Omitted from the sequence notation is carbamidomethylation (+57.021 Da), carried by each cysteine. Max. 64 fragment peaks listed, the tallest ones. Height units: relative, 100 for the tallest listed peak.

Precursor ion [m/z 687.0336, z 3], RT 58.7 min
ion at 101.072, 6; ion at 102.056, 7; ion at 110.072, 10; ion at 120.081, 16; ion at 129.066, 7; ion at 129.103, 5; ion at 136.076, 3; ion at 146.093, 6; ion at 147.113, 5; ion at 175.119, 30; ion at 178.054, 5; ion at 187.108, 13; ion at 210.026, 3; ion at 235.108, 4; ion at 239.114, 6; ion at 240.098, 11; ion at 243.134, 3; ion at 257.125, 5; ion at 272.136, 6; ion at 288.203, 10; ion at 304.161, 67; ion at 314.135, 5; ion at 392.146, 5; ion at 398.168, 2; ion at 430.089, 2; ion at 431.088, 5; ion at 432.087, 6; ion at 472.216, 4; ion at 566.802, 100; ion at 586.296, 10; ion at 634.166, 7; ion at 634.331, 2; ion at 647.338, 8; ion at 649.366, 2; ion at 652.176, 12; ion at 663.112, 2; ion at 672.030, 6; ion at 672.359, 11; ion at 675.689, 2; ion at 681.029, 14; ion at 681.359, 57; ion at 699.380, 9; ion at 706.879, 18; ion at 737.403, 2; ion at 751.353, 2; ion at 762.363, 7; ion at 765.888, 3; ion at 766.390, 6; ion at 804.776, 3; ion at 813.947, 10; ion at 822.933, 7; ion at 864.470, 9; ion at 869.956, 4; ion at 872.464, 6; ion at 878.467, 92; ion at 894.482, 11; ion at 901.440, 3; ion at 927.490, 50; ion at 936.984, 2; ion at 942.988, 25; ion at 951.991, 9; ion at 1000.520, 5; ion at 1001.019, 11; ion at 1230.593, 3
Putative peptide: RDSQVIIDTLRDTLEER
ID confidence: secure
PTMs: none | Molecular formula: C85H147N27O32 | Monoisotopic mass: 2058.0705 Da | Cleavages seen: 10 of 16 | Species: Homo sapiens | Residues the ladder does not order: S3-V5, I7-D8, T9-R11, T13-L14
Ion assignments:
101.072  imm. Q
102.056  imm. E
175.119  y1
243.134  LE internal
272.136  b2
304.161  y2
566.802  y9^2
586.296  b5
647.338  y5
649.366  b11^2
681.029  precursor-H2O^3
681.359  precursor-NH3^3
699.380  b6
706.879  b12^2
737.403  y12^2
762.363  y6
813.947  b14^2
869.956  b15-NH3^2
878.467  b15^2
894.482  y15^2
901.440  y7-NH3
927.490  b8
942.988  b16^2
951.991  y16^2
1230.593  y10-NH3

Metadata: Organism(s): Homo sapiens. Sample details: strain: U2OS; material: cells; method: Q Exactive HF; fraction: F4. Digestion protease: trypsin. Method used for fragmentation: HCD.